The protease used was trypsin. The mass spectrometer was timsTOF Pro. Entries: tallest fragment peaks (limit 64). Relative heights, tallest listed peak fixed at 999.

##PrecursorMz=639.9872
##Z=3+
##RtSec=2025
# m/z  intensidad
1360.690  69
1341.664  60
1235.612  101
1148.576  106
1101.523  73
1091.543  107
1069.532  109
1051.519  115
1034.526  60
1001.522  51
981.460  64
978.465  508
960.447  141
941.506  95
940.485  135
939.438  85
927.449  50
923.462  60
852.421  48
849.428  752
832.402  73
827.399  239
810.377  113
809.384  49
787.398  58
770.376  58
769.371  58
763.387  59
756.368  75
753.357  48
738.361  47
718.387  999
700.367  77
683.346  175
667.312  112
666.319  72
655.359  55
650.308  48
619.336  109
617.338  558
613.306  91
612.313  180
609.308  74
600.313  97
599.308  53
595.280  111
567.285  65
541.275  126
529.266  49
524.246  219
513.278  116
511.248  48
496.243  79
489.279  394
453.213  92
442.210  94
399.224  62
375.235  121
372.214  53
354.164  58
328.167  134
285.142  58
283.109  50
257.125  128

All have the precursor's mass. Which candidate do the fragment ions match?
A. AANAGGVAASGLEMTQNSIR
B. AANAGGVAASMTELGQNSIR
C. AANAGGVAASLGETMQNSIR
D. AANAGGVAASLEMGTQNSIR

Answer: A
b and y ions with a match: 19 for A, 12 for B, 16 for C and 13 for D.

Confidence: 99%
Peak annotations:
b(3) 257.13
b(4) 328.17
y(3) 375.24
b(6) 442.21
y(4) 489.28
a(7) 513.28
b(7)-NH3 524.25
b(7) 541.28
b(8)-NH3 595.28
y(5)-NH3 600.31
y(11)-H2O++ 609.31
b(8) 612.31
y(5) 617.34
b(9)-NH3 666.32
b(9) 683.35
y(6)-H2O 700.37
y(6) 718.39
b(10)-NH3 753.36
b(10) 770.38
y(16)-NH3++ 787.40
b(11)-H2O 809.38
b(11)-NH3 810.38
b(11) 827.40
y(7)-NH3 832.40
y(7) 849.43
b(12)-NH3 923.46
b(12) 940.49
y(8)-H2O 960.45
y(8) 978.47
b(13)-H2O 1051.52
b(13) 1069.53
y(9) 1091.54
y(10) 1148.58
y(11) 1235.61